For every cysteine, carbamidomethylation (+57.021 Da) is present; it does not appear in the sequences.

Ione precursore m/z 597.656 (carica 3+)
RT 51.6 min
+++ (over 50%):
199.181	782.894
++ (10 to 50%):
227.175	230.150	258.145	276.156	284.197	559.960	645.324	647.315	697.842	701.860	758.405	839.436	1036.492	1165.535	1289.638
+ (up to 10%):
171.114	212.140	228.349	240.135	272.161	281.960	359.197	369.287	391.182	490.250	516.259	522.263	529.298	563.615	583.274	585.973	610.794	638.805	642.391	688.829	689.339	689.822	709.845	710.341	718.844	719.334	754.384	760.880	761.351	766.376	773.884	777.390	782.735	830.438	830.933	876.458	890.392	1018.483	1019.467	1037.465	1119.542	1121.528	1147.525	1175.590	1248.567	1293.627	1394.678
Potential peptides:
1. LLGITKECVMRVDEK [99%]
Chemical formula: C76H135N21O24S2 | Calculated mass: 1789.9430 Da | Matched intensity: 79% | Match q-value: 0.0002 | Protein match: Talin-1 (Tln1, P26039) | Taxon: Mus musculus
Peak labels: internal-LG = 171.114, a2 = 199.181, internal-TK-H2O = 212.140, b2 = 227.175, internal-TK = 230.150, y2-H2O = 258.145, internal-GIT = 272.161, y2 = 276.156, b3 = 284.197, y3 = 391.182, y4 = 490.250, y13^3+ = 522.263, y14^3+ = 559.960, y9^2+ = 583.274, y10-NH3^2+ = 638.805, y10^2+ = 647.315, y11^2+ = 697.842, y12^2+ = 754.384, b13^2+ = 758.405, y13-H2O^2+ = 773.884, y6 = 777.390, y13^2+ = 782.894, y14-H2O^2+ = 830.438, y14-H2O^2+ iso1 = 830.933, y14^2+ = 839.436, y7 = 876.458, y8-H2O = 1018.483, y8-NH3 = 1019.467, y8 = 1036.492, y9-H2O = 1147.525, y9 = 1165.535, y10 = 1293.627, y11 = 1394.678

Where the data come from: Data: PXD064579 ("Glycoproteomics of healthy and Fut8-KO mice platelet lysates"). Sample species: Mus musculus. Proteins were subjected to digestion with trypsin. The mass spectrometer used was Orbitrap Exploris 480, with HCD as the fragmentation method.